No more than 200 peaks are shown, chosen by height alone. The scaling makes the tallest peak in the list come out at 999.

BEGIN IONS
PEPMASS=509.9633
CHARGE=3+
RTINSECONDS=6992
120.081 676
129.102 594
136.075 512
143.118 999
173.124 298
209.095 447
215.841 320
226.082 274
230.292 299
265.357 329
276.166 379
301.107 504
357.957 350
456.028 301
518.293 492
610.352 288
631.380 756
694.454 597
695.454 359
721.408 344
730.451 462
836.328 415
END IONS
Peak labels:
y2: 276.166
y4: 518.293
y5: 631.380
y6: 730.451
a2: 143.118
Suggested sequence: GITGENLLVLLETR
How sure: strong
PTMs: none | Molecular formula: C67H118N18O22 | Theoretical neutral mass: 1526.8668 Da | Cleavages seen: 4 of 13 | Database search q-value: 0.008 | Observed mass: 1526.868 Da

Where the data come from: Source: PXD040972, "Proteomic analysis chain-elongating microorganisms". Cell pellets lysed by bead beating in TEAB/NaDOC/B-PER, TCA precipitation, reduction, alkylation, trypsin digestion, HLB SPE; nanoLC C18 (EASY-nLC 1200) with Q Exactive Plus Orbitrap, DDA top 10, label-free quantification. Sample conditions: organism: Clostridium kluyveri-dominated enrichment culture; material: cell pellet; medium: mineral medium. Proteolysis: trypsin. Ions fragmented via HCD.